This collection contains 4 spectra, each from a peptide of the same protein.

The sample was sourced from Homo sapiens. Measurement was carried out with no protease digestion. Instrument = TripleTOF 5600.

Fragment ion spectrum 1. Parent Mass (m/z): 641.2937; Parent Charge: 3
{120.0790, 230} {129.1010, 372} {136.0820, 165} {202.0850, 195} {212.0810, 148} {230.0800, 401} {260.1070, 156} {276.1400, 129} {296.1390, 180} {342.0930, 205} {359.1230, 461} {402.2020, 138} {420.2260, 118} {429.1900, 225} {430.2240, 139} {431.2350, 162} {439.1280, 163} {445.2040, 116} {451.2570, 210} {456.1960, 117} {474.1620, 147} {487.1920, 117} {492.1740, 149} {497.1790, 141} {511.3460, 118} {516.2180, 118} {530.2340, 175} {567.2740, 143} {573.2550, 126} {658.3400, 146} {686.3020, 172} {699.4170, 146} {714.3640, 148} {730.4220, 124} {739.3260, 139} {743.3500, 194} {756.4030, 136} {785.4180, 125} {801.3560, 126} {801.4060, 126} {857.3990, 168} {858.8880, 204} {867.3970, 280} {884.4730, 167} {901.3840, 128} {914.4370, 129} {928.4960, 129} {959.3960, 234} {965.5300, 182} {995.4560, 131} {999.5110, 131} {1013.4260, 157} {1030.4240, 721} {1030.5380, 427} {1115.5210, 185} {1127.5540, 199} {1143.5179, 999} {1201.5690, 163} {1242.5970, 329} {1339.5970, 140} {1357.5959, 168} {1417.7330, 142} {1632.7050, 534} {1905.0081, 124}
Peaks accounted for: 202.09 is a2, 230.08 is b2, 342.09 is b3-17, 359.12 is b3, 429.19 is internal-HYGA, 492.17 is internal-DQM[+15.9949]T, 739.33 is b7, 743.35 is b14(2+), 858.89 is b16-17(2+), 867.40 is b16(2+), 959.40 is b9, 1013.43 is b10-17, 1030.42 is b10, 1115.52 is a11, 1143.52 is b11, 1242.60 is b12, 1339.60 is b13-18, 1357.60 is b13, 1632.71 is b15
Peptide: NDEAATHYGAIVDQM[+15.9949]TLG
How sure: 99%

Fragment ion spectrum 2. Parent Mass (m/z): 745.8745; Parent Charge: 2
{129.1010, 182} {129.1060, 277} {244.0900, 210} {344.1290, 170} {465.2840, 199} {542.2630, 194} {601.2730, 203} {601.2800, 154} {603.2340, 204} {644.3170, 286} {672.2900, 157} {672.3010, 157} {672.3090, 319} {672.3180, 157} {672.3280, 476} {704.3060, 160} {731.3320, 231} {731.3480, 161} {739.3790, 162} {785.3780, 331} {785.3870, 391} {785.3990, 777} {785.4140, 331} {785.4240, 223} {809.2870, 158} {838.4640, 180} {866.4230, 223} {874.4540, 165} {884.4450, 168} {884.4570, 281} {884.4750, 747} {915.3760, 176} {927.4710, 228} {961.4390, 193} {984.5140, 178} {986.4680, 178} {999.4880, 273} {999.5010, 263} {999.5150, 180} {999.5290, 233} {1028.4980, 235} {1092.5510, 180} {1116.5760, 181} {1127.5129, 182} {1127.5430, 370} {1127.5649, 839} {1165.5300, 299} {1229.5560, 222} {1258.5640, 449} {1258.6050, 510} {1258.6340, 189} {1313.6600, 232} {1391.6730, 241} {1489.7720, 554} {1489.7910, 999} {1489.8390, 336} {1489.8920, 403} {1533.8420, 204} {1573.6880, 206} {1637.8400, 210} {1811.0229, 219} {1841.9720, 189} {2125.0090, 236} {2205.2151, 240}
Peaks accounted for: 601.27 is b6, 644.32 is a7, 672.31 is b7, 785.40 is b8, 884.46 is b9, 999.49 is b10, 1092.55 is y10-18, 1127.54 is b11, 1258.61 is b12
Peptide: AATHYGAIVDQMTL
How sure: 99%

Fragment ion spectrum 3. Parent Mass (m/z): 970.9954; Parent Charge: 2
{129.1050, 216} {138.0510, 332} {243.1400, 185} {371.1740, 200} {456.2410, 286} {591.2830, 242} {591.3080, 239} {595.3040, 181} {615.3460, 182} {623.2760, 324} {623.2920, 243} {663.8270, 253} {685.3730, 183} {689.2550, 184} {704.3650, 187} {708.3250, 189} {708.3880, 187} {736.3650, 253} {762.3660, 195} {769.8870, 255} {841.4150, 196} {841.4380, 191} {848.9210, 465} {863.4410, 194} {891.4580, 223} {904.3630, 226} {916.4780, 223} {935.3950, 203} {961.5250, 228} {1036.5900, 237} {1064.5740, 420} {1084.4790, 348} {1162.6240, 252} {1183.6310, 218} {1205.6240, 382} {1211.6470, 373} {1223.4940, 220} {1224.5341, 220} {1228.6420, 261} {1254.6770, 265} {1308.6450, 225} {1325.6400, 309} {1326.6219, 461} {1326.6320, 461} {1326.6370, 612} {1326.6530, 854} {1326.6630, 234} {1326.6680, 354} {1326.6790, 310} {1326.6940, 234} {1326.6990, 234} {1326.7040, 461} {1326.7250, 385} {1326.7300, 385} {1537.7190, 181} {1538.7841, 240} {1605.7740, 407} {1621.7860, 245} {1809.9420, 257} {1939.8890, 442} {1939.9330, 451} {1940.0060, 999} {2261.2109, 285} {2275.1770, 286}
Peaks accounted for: 243.14 is b2, 595.30 is a5, 615.35 is y6, 623.28 is b5, 663.83 is b11(2+), 708.39 is a6, 736.37 is b6, 769.89 is b13(2+), 841.42 is y15-17(2+), 848.92 is b15(2+), 1036.59 is a9, 1064.57 is b9, 1205.62 is y11, 1211.65 is b10, 1308.65 is b11-18, 1326.64 is b11, 1538.78 is b13, 1621.79 is b14-18, 1809.94 is b16
Peptide: IENEHIRATFDPDTGLL
How sure: 99%

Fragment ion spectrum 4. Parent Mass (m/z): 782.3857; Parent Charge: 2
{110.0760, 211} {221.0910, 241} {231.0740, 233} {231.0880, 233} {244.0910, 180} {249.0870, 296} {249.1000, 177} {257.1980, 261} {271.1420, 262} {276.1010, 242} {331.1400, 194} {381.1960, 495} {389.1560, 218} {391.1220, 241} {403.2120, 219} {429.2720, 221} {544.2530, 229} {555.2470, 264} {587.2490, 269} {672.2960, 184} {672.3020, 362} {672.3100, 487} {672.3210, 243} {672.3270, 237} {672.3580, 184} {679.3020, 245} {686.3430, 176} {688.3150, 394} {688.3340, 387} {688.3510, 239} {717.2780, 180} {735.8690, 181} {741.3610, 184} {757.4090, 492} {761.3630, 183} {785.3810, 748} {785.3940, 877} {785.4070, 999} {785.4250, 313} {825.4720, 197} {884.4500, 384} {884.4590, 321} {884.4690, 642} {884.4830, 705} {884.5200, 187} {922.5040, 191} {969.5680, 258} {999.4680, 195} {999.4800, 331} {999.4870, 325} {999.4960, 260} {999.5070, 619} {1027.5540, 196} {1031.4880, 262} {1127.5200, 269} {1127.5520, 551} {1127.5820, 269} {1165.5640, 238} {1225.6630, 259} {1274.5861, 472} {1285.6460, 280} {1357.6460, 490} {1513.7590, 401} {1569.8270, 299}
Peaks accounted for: 381.20 is b4, 391.12 is internal-DQM[+15.9949], 544.25 is b5, 672.31 is b7, 679.30 is b13-18(2+), 688.32 is b13(2+), 735.87 is b14-18(2+), 757.41 is a8, 761.36 is y7-18, 785.39 is b8, 884.46 is b9, 999.49 is b10, 1127.55 is b11, 1165.56 is y11-18, 1274.59 is b12
Peptide: AATHYGAIVDQM[+15.9949]TLG
How sure: 99%

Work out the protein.
Lysosomal alpha-mannosidase (MAN2B1, O00754).

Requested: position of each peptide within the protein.
NDEAATHYGAIVDQMTLG (158-175), AATHYGAIVDQMTL (161-174), AATHYGAIVDQMTLG (161-175), IENEHIRATFDPDTGLL (607-623).

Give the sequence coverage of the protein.
Of the 1011 residues in the protein, the peptides cover 35, or 3%.